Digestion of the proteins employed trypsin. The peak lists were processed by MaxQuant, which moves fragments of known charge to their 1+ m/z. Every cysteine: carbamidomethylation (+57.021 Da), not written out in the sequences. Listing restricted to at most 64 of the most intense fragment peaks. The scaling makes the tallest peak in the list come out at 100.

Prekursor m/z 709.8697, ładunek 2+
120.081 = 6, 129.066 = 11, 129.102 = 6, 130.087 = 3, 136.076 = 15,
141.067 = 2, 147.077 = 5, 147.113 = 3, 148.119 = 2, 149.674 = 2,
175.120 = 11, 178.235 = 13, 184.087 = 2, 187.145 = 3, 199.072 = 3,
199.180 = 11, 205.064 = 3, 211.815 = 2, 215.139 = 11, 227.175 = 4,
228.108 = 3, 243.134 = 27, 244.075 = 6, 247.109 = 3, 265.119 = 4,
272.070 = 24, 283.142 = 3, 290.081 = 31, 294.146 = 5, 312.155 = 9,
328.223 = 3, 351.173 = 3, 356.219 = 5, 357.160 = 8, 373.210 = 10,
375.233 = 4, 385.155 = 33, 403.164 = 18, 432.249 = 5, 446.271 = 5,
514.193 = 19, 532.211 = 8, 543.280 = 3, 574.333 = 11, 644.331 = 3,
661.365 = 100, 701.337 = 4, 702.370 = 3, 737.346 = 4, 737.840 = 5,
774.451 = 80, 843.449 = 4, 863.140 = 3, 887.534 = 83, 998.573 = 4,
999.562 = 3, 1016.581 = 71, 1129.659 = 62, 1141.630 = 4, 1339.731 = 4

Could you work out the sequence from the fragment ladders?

The neutral mass calculated from the precursor m/z 709.8697 and charge 2+ is 1417.725 Da.

For the y series, read from the C-terminus and start from water plus a proton (19.018):
y1 175.120: +156.102 = R
y3 375.233: +200.113 = possibly L/I + S, or T + V
y4 446.271: +71.038 = A
y5 574.333: +128.062 = Q
y6 661.365: +87.032 = S
y7 774.451: +113.086 = L/I
y8 887.534: +113.083 = L/I
y9 1016.581: +129.047 = E
y10 1129.659: +113.078 = L/I
The last y ion falls 289.07 short of MH+, which corresponds to possibly C(+57.02) + E

b ions read from the N-terminal end; the starting point is a proton (1.007):
b2 290.081: +289.074 = possibly C(+57.02) + E
b3 403.164: +113.083 = L/I
b4 532.211: +129.047 = E

What the steps support is <gap 289.074>LELLSQA<gap 200.113>R; they leave the rest open. Leu and Ile weigh the same, so both are written L.

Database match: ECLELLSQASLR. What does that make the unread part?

289.074 Da is EC[Carbamidomethyl], whose residues add up to 289.073.
200.113 Da is SL, whose residues add up to 200.116.
Peptide mass: 1417.724 Da (calculated).

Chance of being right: 0.99
Identified fragments: 661.365 (y6); 887.534 (y8); 774.451 (y7); 1016.581 (y9); 1129.659 (y10); 385.155 (b3-H2O); 290.081 (b2); 243.134 (int(LE)); 272.070 (b2-H2O); 514.193 (b4-H2O); 403.164 (b3); 574.333 (y5); 215.139 (int(LE-CO)); 175.120 (y1); 199.180 (int(LL-CO)); 532.211 (b4); 446.271 (y4); 356.219 (int(LEL)); 998.573 (y9-H2O); 227.175 (int(LL)); 375.233 (y3); 999.562 (y9-NH3); 644.331 (y6-NH3)